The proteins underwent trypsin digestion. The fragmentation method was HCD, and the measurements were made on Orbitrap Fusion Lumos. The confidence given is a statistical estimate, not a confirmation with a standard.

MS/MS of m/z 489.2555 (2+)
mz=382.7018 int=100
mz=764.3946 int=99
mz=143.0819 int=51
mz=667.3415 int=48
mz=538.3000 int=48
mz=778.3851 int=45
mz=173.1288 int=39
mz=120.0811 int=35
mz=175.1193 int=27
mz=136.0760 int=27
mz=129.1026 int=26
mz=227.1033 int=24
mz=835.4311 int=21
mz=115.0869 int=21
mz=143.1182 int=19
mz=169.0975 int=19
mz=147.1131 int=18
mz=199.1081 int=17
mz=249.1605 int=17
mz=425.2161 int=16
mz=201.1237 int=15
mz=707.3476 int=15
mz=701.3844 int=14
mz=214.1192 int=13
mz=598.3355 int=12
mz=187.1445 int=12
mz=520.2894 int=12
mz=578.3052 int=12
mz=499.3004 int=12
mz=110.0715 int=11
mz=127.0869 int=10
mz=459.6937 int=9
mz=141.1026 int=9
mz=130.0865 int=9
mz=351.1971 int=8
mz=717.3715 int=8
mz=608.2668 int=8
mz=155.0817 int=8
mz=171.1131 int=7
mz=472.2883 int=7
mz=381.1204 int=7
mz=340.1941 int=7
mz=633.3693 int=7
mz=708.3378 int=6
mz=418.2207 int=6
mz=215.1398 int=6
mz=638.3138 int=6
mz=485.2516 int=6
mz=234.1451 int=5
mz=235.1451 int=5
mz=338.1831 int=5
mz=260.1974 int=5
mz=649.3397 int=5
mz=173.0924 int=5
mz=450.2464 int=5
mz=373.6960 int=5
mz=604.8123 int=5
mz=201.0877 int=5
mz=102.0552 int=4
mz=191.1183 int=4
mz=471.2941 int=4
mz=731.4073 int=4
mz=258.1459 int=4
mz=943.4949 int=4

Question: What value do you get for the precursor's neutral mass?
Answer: Evaluating 2 × (m/z − 1.00728) gives 976.496 Da.

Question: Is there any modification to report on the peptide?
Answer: No reportable modification.

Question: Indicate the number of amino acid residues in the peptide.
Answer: Peptide length = 9 residues.

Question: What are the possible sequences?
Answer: {"AAAPELSYR": 0.99}

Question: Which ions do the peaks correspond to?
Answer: [(102.06, "imm E"), (115.09, "a2"), (136.08, "imm Y"), (141.10, "AP-CO internal"), (143.08, "b2"), (169.10, "AP internal"), (173.13, "LS-CO internal"), (175.12, "y1"), (199.11, "PE-CO internal"), (201.12, "LS internal"), (214.12, "b3"), (227.10, "PE internal"), (338.18, "y2"), (373.70, "y6-H2O^2+"), (382.70, "y6^2+"), (418.22, "y7^2+"), (425.22, "y3"), (520.29, "y4-H2O"), (538.30, "y4"), (667.34, "y5"), (764.39, "y6"), (835.43, "y7")]

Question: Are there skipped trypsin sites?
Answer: No site was missed.

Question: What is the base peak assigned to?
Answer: The signal at m/z 382.7018 is annotated y6^2+: the last 6 residues (PELSYR), charge 2+.

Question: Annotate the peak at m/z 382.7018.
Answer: m/z 382.7018 is due to y6^2+, that is, the last 6 residues (PELSYR), charge 2+.

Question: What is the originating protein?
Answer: Myogenesis-regulating glycosidase (MYORG, Q6NSJ0), residues 274 to 282.